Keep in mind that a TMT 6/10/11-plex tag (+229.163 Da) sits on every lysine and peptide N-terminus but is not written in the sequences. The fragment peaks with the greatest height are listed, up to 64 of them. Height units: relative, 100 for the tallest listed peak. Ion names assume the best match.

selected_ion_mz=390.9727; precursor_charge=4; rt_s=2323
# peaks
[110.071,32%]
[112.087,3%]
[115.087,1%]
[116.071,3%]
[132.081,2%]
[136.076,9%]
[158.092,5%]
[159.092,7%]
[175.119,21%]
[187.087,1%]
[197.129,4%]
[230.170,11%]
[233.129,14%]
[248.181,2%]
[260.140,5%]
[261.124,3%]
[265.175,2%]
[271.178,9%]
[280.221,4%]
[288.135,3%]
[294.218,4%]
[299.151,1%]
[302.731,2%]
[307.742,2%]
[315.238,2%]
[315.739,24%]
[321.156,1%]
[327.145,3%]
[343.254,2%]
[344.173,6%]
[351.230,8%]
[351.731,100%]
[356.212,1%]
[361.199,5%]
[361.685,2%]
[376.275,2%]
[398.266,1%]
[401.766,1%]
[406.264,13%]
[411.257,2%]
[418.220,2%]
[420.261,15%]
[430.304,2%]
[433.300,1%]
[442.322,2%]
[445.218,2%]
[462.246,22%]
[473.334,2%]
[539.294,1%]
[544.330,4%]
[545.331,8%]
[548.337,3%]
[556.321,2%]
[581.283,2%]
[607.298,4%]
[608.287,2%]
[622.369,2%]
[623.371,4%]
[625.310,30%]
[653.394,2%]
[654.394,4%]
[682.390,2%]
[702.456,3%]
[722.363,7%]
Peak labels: 175.119 [y1 +R] | 361.199 [y2 +W] | 462.246 [y3 +T] | 625.310 [y4 +Y] | 722.363 [y5 +P] | 361.685 [y5++] | 294.218 [b1++ +K] | 702.456 [b2 +D] | 351.731 [b2++] | 420.261 [b3++ +H] | 158.092 [y1-NH3] | 344.173 [y2-NH3] | 445.218 [y3-NH3] | 607.298 [y4-H2O] | 608.287 [y4-NH3] | 411.257 [b3-H2O++] | 233.129 [internal-PY-CO] | 260.140 [internal-TW-CO] | 261.124 [internal-PY] | 288.135 [internal-TW] | 110.071 [H immonium] | 112.087 [R-NH3 immonium] | 136.076 [Y immonium] | 159.092 [W immonium] | 230.170 [cleaved tag]
Best match: KDHPYTWR
Match probability: 99%
Next best: n/a
Mods: only the fixed ones; Theoretical neutral mass: 1559.8614 Da; Matched intensity: 70%; Backbone bonds with an ion: 7 of 7; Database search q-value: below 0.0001

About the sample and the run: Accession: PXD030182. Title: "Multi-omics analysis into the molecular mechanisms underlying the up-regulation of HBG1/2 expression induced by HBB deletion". organism=Homo sapiens. The study asks how homozygous knockout of HBB in the human erythroid progenitor cell line HUDEP2 leads to up-regulation of HBG1/2 (fetal globin). Wild-type and HBB-knockout cells (three biological replicates each) were compared by ATAC-seq, RNA-seq, TMT-labelled proteomics and TiO2-enriched phosphoproteomics. Recorded for this sample: strain: HUDEP2; material: cells; mixed conditions: wild type and HBB knockout. Enzymatic digestion was performed using trypsin. The instrument was LTQ Orbitrap, and the fragmentation method was HCD.